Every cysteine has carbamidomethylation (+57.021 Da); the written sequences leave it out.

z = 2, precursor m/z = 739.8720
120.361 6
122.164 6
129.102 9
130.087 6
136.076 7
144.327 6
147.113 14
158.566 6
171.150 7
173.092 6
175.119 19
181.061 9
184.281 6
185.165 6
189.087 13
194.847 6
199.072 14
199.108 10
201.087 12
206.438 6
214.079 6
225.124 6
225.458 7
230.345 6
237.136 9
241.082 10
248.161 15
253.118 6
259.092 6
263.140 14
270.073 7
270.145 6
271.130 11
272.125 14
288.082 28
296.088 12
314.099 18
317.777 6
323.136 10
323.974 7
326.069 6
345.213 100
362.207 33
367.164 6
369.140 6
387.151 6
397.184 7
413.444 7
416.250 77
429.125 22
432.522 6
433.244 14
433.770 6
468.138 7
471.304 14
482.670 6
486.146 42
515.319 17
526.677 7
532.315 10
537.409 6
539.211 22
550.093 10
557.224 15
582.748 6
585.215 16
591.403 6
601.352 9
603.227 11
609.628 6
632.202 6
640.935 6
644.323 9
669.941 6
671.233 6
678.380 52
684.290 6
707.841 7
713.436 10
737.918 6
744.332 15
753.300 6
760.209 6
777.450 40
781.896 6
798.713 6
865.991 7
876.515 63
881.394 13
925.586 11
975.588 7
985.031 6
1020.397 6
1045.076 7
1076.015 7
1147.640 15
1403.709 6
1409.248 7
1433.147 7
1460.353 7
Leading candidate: ESDDGVVVYVAPTK (prob. 0.99)
Theoretical neutral mass: 1477.7300 Da | Mass error: -0.4 ppm | Matched intensity: 55% | Protein: Probable ATP-dependent RNA helicase DDX60 (DDX60, Q8IY21) | Position in protein: 805-818 | Species: Homo sapiens | Residues the ladder does not order: E1-D3, D4-G5
Explained peaks: 147.11 -> y1 +K; 248.16 -> y2 +T; 345.21 -> y3 +P; 416.25 -> y4 +A; 515.32 -> y5 +V; 678.38 -> y6 +Y; 777.45 -> y7 +V; 876.52 -> y8 +V; 975.59 -> y9 +V; 1147.64 -> y11 +DG; 603.23 -> b6; 129.10 -> y1-18; 130.09 -> y1-17; 199.07 -> b2-18; 314.10 -> b3-18; 429.13 -> b4-18; 486.15 -> b5-18; 585.22 -> b6-18; 684.29 -> b7-18; 189.09 -> a2; 199.11 -> int(PT); 263.14 -> int(VY); 270.15 -> int(APT); 272.13 -> int(DGV); 288.08 -> int(DDG); 362.21 -> int(VVY); 387.15 -> int(DDGV); 433.24 -> int(VYVA); 136.08 -> Y immonium

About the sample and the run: Sample species: Homo sapiens. Experimental condition: clinical group: histologically normal; time: adult; material: colon; extract: basic reversed-phase peptide fractionation; method: basic reversed-phase fractionation, LTQ Orbitrap Elite; fraction: 21. Protein cleavage by trypsin. How were the ions fragmented? By HCD.